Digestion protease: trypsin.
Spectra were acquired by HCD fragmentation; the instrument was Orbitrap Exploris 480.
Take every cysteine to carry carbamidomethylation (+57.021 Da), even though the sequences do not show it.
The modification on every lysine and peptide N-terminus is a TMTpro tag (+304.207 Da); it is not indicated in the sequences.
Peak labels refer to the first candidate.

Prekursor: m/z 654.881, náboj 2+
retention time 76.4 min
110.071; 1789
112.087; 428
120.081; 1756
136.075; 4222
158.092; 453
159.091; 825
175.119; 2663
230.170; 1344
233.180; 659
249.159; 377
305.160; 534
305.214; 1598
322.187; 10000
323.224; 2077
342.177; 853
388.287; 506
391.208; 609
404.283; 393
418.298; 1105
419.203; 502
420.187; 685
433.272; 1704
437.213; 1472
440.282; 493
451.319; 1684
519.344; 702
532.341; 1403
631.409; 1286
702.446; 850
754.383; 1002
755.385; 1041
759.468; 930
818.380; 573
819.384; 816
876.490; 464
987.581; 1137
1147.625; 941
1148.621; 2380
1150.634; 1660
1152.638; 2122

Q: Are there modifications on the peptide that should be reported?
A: Yes. Present: deamidation on N7.

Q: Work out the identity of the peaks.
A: 112.09 -> immonium R-NH3; 120.08 -> immonium F; 158.09 -> y1-NH3; 175.12 -> y1; 305.16 -> y2-NH3; 305.21 -> cleaved tag; 322.19 -> y2; 419.20 -> y3-H2O; 420.19 -> y3-NH3; 433.27 -> b1; 437.21 -> y3; 532.34 -> b2; 631.41 -> b3; 702.45 -> b4; 759.47 -> b5; 876.49 -> y8; 987.58 -> b7

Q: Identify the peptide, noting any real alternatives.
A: QVVAGLN[+0.9840]FR
Match probability: 0.99

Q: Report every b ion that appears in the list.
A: b1, b2, b3, b4, b5 and b7.

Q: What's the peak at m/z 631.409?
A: The ion observed at m/z 631.409 is b3. It represents the first 3 residues (QVV), charge 1+.

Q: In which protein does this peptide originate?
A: Kininogen-1 (KNG1, P01042), residues 188 to 196.